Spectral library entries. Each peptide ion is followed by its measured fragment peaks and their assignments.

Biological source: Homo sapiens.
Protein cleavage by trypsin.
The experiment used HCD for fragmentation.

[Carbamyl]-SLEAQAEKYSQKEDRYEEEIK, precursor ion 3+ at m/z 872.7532
```text
* 199.107,0.157
* 200.103,0.206 [int(AQ)]
* 201.123,0.372
* 207.076,0.138
* 226.119,1.000 [b2-H2O]
* 240.134,0.173
* 243.134,0.311 [int(LE)]
* 244.129,0.318 [b2]
* 260.197,0.627 [y2]
* 288.133,0.127
* 303.166,0.315
* 311.134,0.137 [int(EAQ-H2O)]
* 329.145,0.168 [int(EAQ)]
* 330.167,0.254
* 356.145,0.202
* 371.228,0.178 [y3-H2O]
* 373.172,0.834 [b3]
* 401.203,0.136
* 422.240,0.310
* 440.248,0.160
* 444.209,0.223 [b4]
* 518.281,0.145 [y4]
* 662.326,0.645
* 748.710,0.140
* 749.031,0.149
* 777.363,0.177 [y12++]
* 793.358,0.137 [y6-NH3]
* 802.312,0.343
* 820.375,0.122
* 830.297,0.261
* 845.322,0.211
* 850.403,0.124 [y13-NH3++]
* 856.300,0.151
* 858.394,0.125
* 858.745,0.125
* 858.906,0.186 [y13++]
* 859.416,0.292
* 893.896,0.160
* 922.959,0.238 [y14++]
* 923.459,0.313 [y14++ iso1]
* 966.492,0.201 [y7]
* 987.473,0.259 [y15++]
* 992.940,0.202
* 1005.460,0.126
* 1014.486,0.228 [y16-NH3++]
* 1022.996,0.439 [y16++]
* 1049.992,0.177 [b17++]
* 1078.512,0.322 [y17-NH3++]
* 1081.505,0.154 [y8]
* 1087.021,0.161 [y17++]
* 1114.016,0.161 [y18-NH3++]
* 1122.538,0.348 [y18++]
* 1123.045,0.558 [y18++ iso1]
* 1157.523,0.129
* 1158.035,0.211
* 1158.515,0.130
* 1170.532,0.134 [b19-NH3++]
* 1171.028,0.298 [b19-NH3++ iso1]
* 1171.507,0.132
* 1178.550,0.188 [y19-NH3++]
* 1187.071,0.254 [y19++]
* 1188.059,0.184
* 1210.554,0.127 [y9]
* 1553.726,0.127 [y12]
```
Match confidence: 0.99

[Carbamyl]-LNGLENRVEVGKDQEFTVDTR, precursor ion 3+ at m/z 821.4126
```text
* 169.134,0.032
* 175.119,0.156 [y1]
* 186.124,0.078 [int(GK)]
* 187.108,0.027
* 200.140,0.028
* 201.123,0.028 [int(TV)]
* 216.098,0.028 [int(EN-CO)]
* 226.119,0.037
* 228.134,0.080
* 237.135,0.037
* 240.134,0.034
* 244.092,0.029 [int(EN)]
* 258.147,0.028
* 271.141,0.084 [b2]
* 276.166,1.000 [y2]
* 285.156,0.071 [int(NGL)]
* 321.177,0.075
* 328.161,0.138 [b3]
* 333.156,0.032
* 391.195,0.031 [y3]
* 501.270,0.030
* 521.290,0.031
* 591.312,0.109 [y5]
* 633.759,0.028
* 704.377,0.038
* 725.380,0.037 [b13-H2O++]
* 738.380,0.161 [y6]
* 749.468,0.033
* 764.372,0.033
* 791.366,0.101
* 791.852,0.038
* 792.345,0.059
* 800.361,0.043
* 801.383,0.040
* 804.333,0.039
* 805.379,0.043
* 808.326,0.028
* 812.847,0.131
* 813.346,0.232
* 867.420,0.123 [y7]
* 878.411,0.028
* 962.158,0.039
* 962.491,0.086
* 978.454,0.090 [y8-NH3]
* 995.485,0.156 [y8]
* 996.474,0.087
* 1007.473,0.033
* 1011.505,0.037 [y17++]
* 1020.460,0.033
* 1025.544,0.041
* 1051.519,0.042 [b9-NH3]
* 1068.542,0.185 [b9]
* 1096.556,0.098 [y19++]
* 1110.503,0.177 [y9]
* 1145.572,0.041
* 1153.580,0.038 [y20++]
* 1154.070,0.090
* 1156.959,0.029
* 1166.550,0.035
* 1167.519,0.036
* 1172.600,0.029
* 1197.614,0.027
* 1224.638,0.031 [b11]
* 1295.630,0.037 [y11]
```
Match confidence: 0.99